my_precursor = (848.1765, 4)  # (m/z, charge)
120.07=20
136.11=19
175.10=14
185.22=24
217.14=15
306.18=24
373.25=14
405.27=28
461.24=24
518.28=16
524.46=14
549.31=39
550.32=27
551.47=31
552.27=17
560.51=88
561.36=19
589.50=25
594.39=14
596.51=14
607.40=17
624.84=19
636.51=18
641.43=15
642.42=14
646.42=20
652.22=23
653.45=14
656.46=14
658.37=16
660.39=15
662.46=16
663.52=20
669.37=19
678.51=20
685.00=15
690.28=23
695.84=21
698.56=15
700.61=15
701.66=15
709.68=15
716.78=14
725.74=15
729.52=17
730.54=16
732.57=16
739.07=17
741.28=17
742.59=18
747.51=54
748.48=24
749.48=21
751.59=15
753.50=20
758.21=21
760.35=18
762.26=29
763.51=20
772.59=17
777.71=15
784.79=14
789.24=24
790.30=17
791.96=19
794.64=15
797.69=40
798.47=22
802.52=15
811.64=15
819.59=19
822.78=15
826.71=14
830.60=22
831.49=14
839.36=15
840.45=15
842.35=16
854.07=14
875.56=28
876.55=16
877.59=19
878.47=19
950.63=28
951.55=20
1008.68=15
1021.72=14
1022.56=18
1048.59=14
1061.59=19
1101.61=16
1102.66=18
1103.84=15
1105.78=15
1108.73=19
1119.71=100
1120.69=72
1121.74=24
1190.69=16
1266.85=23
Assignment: SAFVIFKDEASAQQALTAYSAAPFQGTQSAAGR
Match confidence: 99%
PTMs: none
Molecular formula: C150H229N41O49
Monoisotopic mass: 3388.6688 Da
Mass error: +2.4 ppm
Intensity explained: 39%
Bond coverage: 19 of 32
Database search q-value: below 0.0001
Explained peaks: immonium F = 120.07; immonium Y = 136.11; y1 = 175.10; b3 = 306.18; b4 = 405.27; y5 = 461.24; b5 = 518.28; y11++ = 560.51; y6 = 589.50; y7 = 690.28; y8-H2O = 729.52; y8 = 747.51; y8 isotope = 748.48; b14++ = 762.26; y16++ = 791.96; b15++ = 797.69; b16++ = 854.07; y9 = 875.56; y9 isotope = 876.55; b19++ = 1021.72; y10 = 1022.56; y11-NH3 = 1102.66; y11-NH3 isotope = 1103.84; b10 = 1108.73; y11 = 1119.71; y11 isotope = 1120.69; y12 = 1190.69; b12 = 1266.85

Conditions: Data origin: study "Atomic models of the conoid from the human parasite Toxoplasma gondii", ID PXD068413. This sample is of Toxoplasma gondii origin. Digestion of the proteins employed trypsin. Instrument for these spectra: Orbitrap Eclipse. Expect fragment mass errors of up to 0.5 m/z.